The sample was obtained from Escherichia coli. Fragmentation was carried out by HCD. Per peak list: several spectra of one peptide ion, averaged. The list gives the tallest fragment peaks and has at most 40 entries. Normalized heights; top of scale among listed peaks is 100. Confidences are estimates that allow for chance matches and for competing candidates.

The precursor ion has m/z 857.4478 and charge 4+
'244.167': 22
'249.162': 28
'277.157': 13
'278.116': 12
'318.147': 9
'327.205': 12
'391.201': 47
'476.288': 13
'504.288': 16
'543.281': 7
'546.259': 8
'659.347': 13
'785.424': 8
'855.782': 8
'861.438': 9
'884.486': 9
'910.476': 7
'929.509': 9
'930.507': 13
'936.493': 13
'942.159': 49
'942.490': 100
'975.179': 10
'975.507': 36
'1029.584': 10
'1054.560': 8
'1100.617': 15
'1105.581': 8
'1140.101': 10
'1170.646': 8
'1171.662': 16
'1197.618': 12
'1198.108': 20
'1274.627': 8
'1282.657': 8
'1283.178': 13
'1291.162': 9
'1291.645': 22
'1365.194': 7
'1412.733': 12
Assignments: 244.167 y2, 1140.101 y20^2, 1197.618 y21^2, 1282.657 y23^2, 1412.733 y25^2, 942.159 y25^3, 975.179 y26^3, 277.157 b2, 391.201 b3, 504.288 b4, 249.162 a2, 476.288 a4, 318.147 internal PYG, 327.205 internal NIV, 546.259 internal PYGID, 942.490 y25^3 M+1, 1198.108 y21^2 M+1, 1283.178 y23^2 M+1
Call: LYNIVPYGIDATGHIDYADLEKQAKEHKPK, 0.90
Theoretical neutral mass: 3425.7620 Da
Explained intensity: 61%
Cleavages seen: 8 of 29
Source protein: Serine hydroxymethyltransferase (glyA, P0A825)
Residues whose order the peaks leave open: L1-Y2, P6-Y7, G8-I9, A11-K28, P29-K30